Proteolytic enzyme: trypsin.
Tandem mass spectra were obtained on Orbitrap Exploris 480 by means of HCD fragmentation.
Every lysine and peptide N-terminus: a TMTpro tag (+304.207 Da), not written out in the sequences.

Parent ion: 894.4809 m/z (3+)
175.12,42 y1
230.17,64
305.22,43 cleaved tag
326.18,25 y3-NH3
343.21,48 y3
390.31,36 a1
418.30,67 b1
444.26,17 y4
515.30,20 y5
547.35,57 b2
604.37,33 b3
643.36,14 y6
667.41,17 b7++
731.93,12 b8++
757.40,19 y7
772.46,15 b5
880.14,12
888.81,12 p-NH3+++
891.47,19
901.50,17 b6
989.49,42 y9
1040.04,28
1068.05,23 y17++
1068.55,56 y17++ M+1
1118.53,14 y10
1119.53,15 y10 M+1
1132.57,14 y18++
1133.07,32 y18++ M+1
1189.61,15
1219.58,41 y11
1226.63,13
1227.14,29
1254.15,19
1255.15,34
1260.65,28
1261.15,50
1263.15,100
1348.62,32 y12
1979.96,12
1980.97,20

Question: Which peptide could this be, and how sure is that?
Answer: IEGPAEKETETMNQATPAR (very high, 99%)

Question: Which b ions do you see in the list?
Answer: b1, b2, b3, b5, b6, b7 and b8.